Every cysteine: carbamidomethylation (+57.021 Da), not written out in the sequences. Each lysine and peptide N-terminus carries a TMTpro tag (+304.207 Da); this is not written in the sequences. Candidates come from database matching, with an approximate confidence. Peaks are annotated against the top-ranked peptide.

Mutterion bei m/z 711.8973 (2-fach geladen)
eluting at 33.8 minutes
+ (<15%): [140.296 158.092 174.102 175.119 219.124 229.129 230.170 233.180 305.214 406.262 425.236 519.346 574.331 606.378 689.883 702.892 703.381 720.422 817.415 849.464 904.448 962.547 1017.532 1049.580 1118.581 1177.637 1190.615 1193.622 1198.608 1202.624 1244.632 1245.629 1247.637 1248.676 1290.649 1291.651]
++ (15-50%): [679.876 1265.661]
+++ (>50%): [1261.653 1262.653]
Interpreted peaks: {"y1": 175.119, "y5": 574.331, "y7": 817.415, "y8": 904.448, "y9": 1017.532, "b1": 406.262, "b2": 519.346, "b3": 606.378, "b4": 720.422, "b5": 849.464, "b6": 962.547, "b7": 1049.580, "b8": 1177.637, "b9": 1248.676, "y1-NH3": 158.092, "y2-NH3": 229.129, "p-H2O²⁺": 702.892, "intact tag": 305.214}
Candidate: TLSNELSQAR [confident]
Elemental formula: C53[13C]7H104N16[15N]2O21; Monoisotopic mass: 1421.7799 Da; Mass error: +0.1 ppm; From protein: Ezrin (Ezr, P26040); Position in protein: 533-542; Organism: Mus musculus; Neutral mass: 1421.780 Da; Specificity: one end was not made by the enzyme; Residues whose order the peaks leave open: none

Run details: The sample is from Mus musculus. Recorded for this sample: extract: streptavidin-enriched biotinylated proteins; fraction: fraction 4. The protease here was trypsin. The fragmentation method was HCD.